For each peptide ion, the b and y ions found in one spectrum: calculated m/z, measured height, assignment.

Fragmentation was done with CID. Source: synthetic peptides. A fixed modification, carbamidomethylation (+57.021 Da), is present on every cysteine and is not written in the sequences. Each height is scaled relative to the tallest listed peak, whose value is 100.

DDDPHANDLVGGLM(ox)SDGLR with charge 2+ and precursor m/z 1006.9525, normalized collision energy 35
288.203	1	y2
345.224	5	y3
346.088	1	b3
443.141	1	b4
460.251	1	y4
461.227	1	y9^2
497.199	1	b9^2
547.283	1	y5
567.303	1	y11^2
580.200	2	b5
603.755	1	b12^2
651.237	3	b6
660.297	1	b13^2
694.319	2	y6
717.356	1	y14^2
733.814	1	b14^2
765.280	2	b7
777.330	1	b15^2
785.886	5	y15^2
807.403	1	y7
834.412	100	y16^2
834.844	100	b16^2
863.355	1	b17^2
864.424	4	y8
880.307	4	b8
891.926	7	y17^2
921.446	17	y9
949.439	6	y18^2
993.391	3	b9
1020.514	4	y10
1092.459	10	b10
1133.598	7	y11
1149.481	2	b11
1206.502	1	b12
1248.625	3	y12
1319.586	2	b13
1362.668	5	y13
1433.705	5	y14
1466.622	1	b14
1553.654	1	b15
1570.764	1	y15
1667.817	1	y16
1668.681	3	b16
1725.702	1	b17
1782.844	1	y17
1838.786	1	b18

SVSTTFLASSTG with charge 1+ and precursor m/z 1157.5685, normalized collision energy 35
351.151	1	y4
375.187	1	b4
422.188	17	y5
476.235	1	b5
535.272	18	y6
623.304	7	b6
682.341	36	y7
736.388	26	b7
783.388	8	y8
807.425	69	b8
884.436	9	y9
894.457	100	b9
971.468	22	y10
981.489	39	b10
1070.536	1	y11
1082.536	75	b11

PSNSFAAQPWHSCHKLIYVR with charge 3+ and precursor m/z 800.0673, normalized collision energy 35
274.187	2	y2
275.671	4	y4^2
299.135	7	b3
332.213	2	y5^2
386.167	6	b4
396.261	2	y6^2
437.251	8	y3
464.790	4	y7^2
533.235	6	b5
544.805	2	y8^2
550.335	8	y4
588.321	11	y9^2
604.273	8	b6
612.283	7	b11^2
655.799	6	b12^2
656.851	13	y10^2
663.419	18	y5
675.310	5	b7
735.815	14	b13^2
749.890	10	y11^2
803.368	1	b8
804.344	1	b14^2
862.446	10	y13^2
868.392	4	b15^2
897.965	67	y14^2
900.421	3	b9
924.934	5	b16^2
928.573	4	y7
933.483	100	y15^2
1007.017	22	y16^2
1050.533	31	y17^2
1086.500	2	b10
1088.603	7	y8
1107.555	42	y18^2
1112.542	7	b19^2
1151.071	27	y19^2
1175.635	16	y9
1223.559	4	b11
1312.694	5	y10
1595.826	4	y12
1865.959	1	y15

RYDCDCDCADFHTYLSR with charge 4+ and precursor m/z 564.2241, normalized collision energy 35
160.589	1	b2^2
175.119	1	y1
188.121	1	y3^2
218.103	1	b3^2
259.473	1	y6^3
262.151	1	y2
269.653	1	y4^2
298.118	2	b4^2
320.172	4	b2
320.177	4	y5^2
346.838	2	y8^3
355.632	14	b5^2
370.517	1	y9^3
375.235	4	y3
388.706	3	y6^2
435.199	32	b3
435.647	32	b6^2
462.203	20	y11^3
462.240	20	y7^2
493.161	29	b7^2
519.754	24	y8^2
538.298	9	y4
539.183	2	b12^3
555.272	63	y9^2
573.176	12	b8^2
595.229	12	b4
607.233	2	y14^3
608.694	5	b9^2
627.220	2	b14^3
635.288	83	y10^2
639.346	4	y5
645.575	1	y15^3
666.208	8	b10^2
692.801	100	y11^2
693.926	25	b16^3
699.929	1	y16^3
710.256	17	b5
772.816	32	y12^2
776.405	1	y6
808.272	1	b12^2
830.330	5	y13^2
858.795	1	b13^2
870.287	6	b6
910.345	1	y14^2
923.473	1	y7
940.327	1	b14^2
985.314	3	b7
996.869	1	b15^2
1038.500	1	y8
1040.385	1	b16^2
1109.537	1	y9
1269.568	1	y10

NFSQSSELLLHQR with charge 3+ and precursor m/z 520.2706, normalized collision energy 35
175.119	2	y1
220.622	1	y3^2
262.119	10	b2
277.164	1	y4^2
303.178	1	y2
333.706	1	y5^2
349.151	1	b3
390.248	1	y6^2
440.236	1	y3
454.769	1	y7^2
477.209	1	b4
498.285	2	y8^2
541.801	6	y9^2
553.320	1	y4
564.241	1	b5
605.831	13	y10^2
649.347	100	y11^2
666.405	1	y5
692.846	1	b12^2
722.881	4	y12^2
779.489	1	y6
780.316	1	b7
893.400	1	b8
908.531	1	y7
995.563	1	y8
1006.484	1	b9
1082.595	1	y9
1119.568	1	b10

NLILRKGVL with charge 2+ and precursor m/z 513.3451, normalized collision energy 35
208.647	1	y4^2
228.134	27	b2
231.170	2	y2
286.698	1	y5^2
288.192	1	y3
305.705	1	b5^2
341.218	39	b3
343.240	5	y6^2
398.264	6	b7^2
399.782	78	y7^2
416.287	12	y4
447.798	16	b8^2
454.302	1	b4
456.324	16	y8^2
572.388	26	y5
610.404	10	b5
685.472	100	y6
738.498	14	b6
795.520	4	b7
798.556	82	y7
894.588	2	b8
911.640	1	y8

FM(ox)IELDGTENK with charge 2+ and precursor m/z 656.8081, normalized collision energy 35
261.156	6	y2
295.111	26	b2
332.151	1	y6^2
390.198	10	y3
408.195	14	b3
453.214	3	y8^2
491.246	6	y4
509.756	24	y9^2
537.238	17	b4
548.267	30	y5
583.274	18	y10^2
650.322	9	b5
663.294	10	y6
765.349	19	b6
776.378	29	y7
822.370	7	b7
905.421	48	y8
923.418	6	b8
1018.505	100	y9
1052.460	8	b9
1165.541	4	y10
1166.503	6	b10

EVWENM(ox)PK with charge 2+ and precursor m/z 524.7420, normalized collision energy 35
147.113	1	y1
229.118	9	b2
244.166	17	y2
253.126	1	y4^2
391.201	21	y3
410.687	100	y6^2
415.198	3	b3
460.221	1	y7^2
505.244	45	y4
544.240	2	b4
634.286	44	y5
658.283	1	b5
805.319	3	b6
820.366	44	y6
902.371	1	b7
919.434	1	y7

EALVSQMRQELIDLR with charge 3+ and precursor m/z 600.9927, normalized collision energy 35
175.119	1	y1
201.087	1	b2
202.119	1	y3^2
288.203	8	y2
314.171	2	b3
315.203	2	y5^2
379.724	1	y6^2
403.230	7	y3
413.239	2	b4
443.753	1	y7^2
500.271	1	b5
516.314	22	y4
521.804	13	y8^2
522.269	13	b9^2
586.790	2	b10^2
587.324	16	y9^2
628.330	1	b6
629.398	10	y5
643.332	3	b11^2
651.353	14	y10^2
694.869	100	y11^2
699.874	2	b12^2
744.404	20	y12^2
757.388	5	b13^2
758.441	4	y6
759.371	2	b7
800.946	11	y13^2
836.464	1	y14^2
886.499	3	y7
915.472	1	b8
1043.530	1	b9
1172.573	1	b10
1285.657	1	b11

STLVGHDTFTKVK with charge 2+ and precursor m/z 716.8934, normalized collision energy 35
246.181	7	y2
298.164	1	b6^2
302.171	11	b3
362.224	1	y6^2
374.276	5	y3
401.239	8	b4
406.201	1	b8^2
458.261	4	b5
475.324	8	y4
479.735	3	b9^2
488.267	11	y8^2
516.777	14	y9^2
530.259	2	b10^2
566.311	38	y10^2
594.306	10	b11^2
595.320	13	b6
622.854	33	y11^2
643.841	67	b12^2
673.377	9	y12^2
710.347	11	b7
723.440	14	y6
811.394	8	b8
838.467	27	y7
958.463	15	b9
975.526	35	y8
1032.547	100	y9
1059.510	22	b10
1131.616	19	y10
1187.605	22	b11
1244.700	3	y11
1286.674	5	b12

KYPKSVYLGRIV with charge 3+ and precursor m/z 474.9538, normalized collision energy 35
194.139	1	y3^2
195.113	1	b3^2
222.650	1	y4^2
231.170	1	y2
259.160	2	b4^2
279.192	7	y5^2
292.166	14	b2
302.676	1	b5^2
352.211	10	b6^2
360.724	14	y6^2
387.271	3	y3
389.218	9	b3
433.742	8	b7^2
444.293	100	y4
453.774	5	y8^2
490.284	8	b8^2
517.313	29	b4
517.821	29	y9^2
518.795	14	b9^2
557.377	90	y5
566.348	98	y10^2
596.846	5	b10^2
604.345	3	b5
647.880	75	y11^2
653.388	11	b11^2
703.414	8	b6
720.440	55	y6
819.509	7	y7
866.477	2	b7
906.541	12	y8
979.561	1	b8
1034.636	1	y9
1036.583	1	b9
1131.688	1	y10

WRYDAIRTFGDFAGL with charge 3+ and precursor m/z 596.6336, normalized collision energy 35
172.097	1	b2^2
189.123	5	y2
260.160	2	y3
311.143	1	b4^2
343.188	1	b2
403.203	1	b6^2
407.229	1	y4
481.254	2	b7^2
492.251	1	y9^2
506.251	1	b3
522.256	1	y5
531.778	5	b8^2
548.793	1	y10^2
579.277	2	y6
584.311	1	y11^2
605.312	2	b9^2
621.278	1	b4
633.823	1	b10^2
691.336	6	b11^2
692.315	1	b5
723.357	1	y13^2
726.346	1	y7
764.870	22	b12^2
800.389	100	b13^2
801.407	21	y14^2
805.399	1	b6
827.393	1	y8
828.900	82	b14^2
961.500	1	b7
983.495	1	y9
1062.548	1	b8
1096.579	1	y10

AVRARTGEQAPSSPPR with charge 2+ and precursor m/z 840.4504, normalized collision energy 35
272.172	3	y2
327.214	24	b3
369.224	50	y3
398.251	11	b4
420.222	2	y8^2
421.236	8	b8^2
456.257	17	y4
485.265	3	b9^2
513.254	12	y10^2
520.783	5	b10^2
543.289	3	y5
554.352	29	b5
569.310	5	b11^2
612.826	10	b12^2
640.341	73	y6
641.829	26	y12^2
655.400	4	b6
656.342	26	b13^2
677.347	47	y13^2
704.868	34	b14^2
711.378	41	y7
712.421	68	b7
753.395	100	b15^2
755.398	19	y14^2
841.464	6	b8
968.480	13	y9
969.522	23	b9
1025.501	48	y10
1040.560	21	b10
1126.549	82	y11
1137.612	3	b11
1224.644	11	b12
1282.650	15	y12
1311.676	23	b13
1353.687	17	y13
1408.729	2	b14
1505.782	4	b15